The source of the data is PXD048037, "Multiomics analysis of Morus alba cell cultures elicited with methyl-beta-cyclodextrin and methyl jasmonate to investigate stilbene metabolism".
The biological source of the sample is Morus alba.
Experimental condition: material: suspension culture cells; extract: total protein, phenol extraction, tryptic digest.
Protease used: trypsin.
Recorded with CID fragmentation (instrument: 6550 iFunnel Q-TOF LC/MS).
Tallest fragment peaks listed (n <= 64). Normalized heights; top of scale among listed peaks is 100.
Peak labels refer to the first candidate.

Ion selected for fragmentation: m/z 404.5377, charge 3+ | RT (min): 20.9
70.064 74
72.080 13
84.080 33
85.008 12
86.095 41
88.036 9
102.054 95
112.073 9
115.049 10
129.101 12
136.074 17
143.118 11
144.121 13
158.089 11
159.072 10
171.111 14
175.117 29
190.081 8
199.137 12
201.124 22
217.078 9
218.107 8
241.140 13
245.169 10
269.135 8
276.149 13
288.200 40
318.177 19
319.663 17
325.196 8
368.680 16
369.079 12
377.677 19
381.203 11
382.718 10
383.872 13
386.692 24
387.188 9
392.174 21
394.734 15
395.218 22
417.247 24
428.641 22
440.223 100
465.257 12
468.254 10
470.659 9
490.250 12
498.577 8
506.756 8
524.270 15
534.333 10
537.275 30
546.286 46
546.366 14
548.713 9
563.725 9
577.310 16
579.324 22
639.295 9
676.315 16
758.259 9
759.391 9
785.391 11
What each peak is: 175.117 y1 +R, 288.200 y2 +L, 417.247 y3 +E, 546.286 y4 +E, 386.692 y6++ +PE, 325.196 b3 +RPA, 440.223 b4 +D, 537.275 b5 +P, 158.089 y1-NH3, 70.064 Imm-P, 86.095 Imm-L/I, 102.054 Imm-E
Shortlist:
1. RPADPEEELR - 0.99
Modified residues: none | Theoretical neutral mass: 1210.5942 Da | Explained intensity: 43% | Measured neutral mass: 1210.591 Da | Stretches of unproven order: R1-A3